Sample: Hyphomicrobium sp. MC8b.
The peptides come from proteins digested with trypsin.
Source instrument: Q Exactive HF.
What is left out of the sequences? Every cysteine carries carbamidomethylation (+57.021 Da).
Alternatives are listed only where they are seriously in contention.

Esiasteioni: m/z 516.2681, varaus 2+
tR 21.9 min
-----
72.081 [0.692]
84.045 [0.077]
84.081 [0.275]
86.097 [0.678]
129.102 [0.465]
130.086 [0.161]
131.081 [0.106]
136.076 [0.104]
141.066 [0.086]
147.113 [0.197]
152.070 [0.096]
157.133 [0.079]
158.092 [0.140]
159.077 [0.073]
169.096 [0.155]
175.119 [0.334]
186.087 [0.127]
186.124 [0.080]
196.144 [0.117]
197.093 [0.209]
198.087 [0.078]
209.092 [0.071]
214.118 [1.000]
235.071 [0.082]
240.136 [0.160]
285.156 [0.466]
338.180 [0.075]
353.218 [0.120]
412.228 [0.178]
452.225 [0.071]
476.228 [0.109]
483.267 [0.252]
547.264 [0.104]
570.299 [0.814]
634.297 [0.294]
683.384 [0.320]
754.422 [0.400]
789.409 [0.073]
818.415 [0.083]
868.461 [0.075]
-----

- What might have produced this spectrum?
  1) VNALSAGPM[+15.9949]R [99%]

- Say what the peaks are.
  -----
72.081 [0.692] V immonium
84.045 [0.077] unknown
84.081 [0.275] unknown
86.097 [0.678] L/I immonium
129.102 [0.465] unknown
130.086 [0.161] unknown
131.081 [0.106] int. SA-28
136.076 [0.104] unknown
141.066 [0.086] int. SA-18
147.113 [0.197] unknown
152.070 [0.096] unknown
157.133 [0.079] unknown
158.092 [0.140] y1-17
159.077 [0.073] int. SA
169.096 [0.155] unknown
175.119 [0.334] y1
186.087 [0.127] int. NA
186.124 [0.080] a2
196.144 [0.117] unknown
197.093 [0.209] b2-17
198.087 [0.078] unknown
209.092 [0.071] unknown
214.118 [1.000] b2
235.071 [0.082] unknown
240.136 [0.160] unknown
285.156 [0.466] b3
338.180 [0.075] unknown
353.218 [0.120] unknown
412.228 [0.178] y4-64
452.225 [0.071] unknown
476.228 [0.109] y4
483.267 [0.252] y5-64
547.264 [0.104] y5
570.299 [0.814] y6-64
634.297 [0.294] y6
683.384 [0.320] y7-64
754.422 [0.400] y8-64
789.409 [0.073] unknown
818.415 [0.083] y8
868.461 [0.075] y9-64
-----

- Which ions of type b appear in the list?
  b2 and b3.